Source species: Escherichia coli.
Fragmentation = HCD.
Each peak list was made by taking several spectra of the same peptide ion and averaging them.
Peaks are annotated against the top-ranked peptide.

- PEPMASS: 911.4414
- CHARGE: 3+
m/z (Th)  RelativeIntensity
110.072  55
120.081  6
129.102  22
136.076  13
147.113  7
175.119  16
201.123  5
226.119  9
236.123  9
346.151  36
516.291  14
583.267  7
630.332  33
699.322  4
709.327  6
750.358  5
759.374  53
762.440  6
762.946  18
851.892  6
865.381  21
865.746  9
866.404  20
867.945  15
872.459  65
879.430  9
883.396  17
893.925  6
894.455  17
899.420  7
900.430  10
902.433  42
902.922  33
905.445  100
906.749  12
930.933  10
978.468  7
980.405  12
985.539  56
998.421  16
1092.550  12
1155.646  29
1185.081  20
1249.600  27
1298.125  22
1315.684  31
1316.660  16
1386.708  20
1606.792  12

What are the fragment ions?
y1 at 175.119; y5 at 516.291; y6 at 630.332; y7 at 759.374; y8 at 872.459; y9 at 985.539; y11 at 1155.646; y12 at 1315.684; y13 at 1386.708; y15 at 1606.792; y16^2 at 867.945; y22^2 at 1185.081; y23^2 at 1249.600; y24^2 at 1298.125; y24^3 at 865.746; b8 at 883.396; b9 at 998.421; b13^2 at 709.327; b17^2 at 930.933; b3-H2O at 346.151; b8-H2O at 865.381; b9-H2O at 980.405; b11-H2O^2 at 583.267; b18-H2O^2 at 978.468; precursor-H2O^3 at 905.445; immonium H at 110.072; immonium F at 120.081; immonium Y at 136.076

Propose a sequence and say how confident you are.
{"HPEGEFSVDKGYAC(cam)GLLLENGGNLR": 0.99}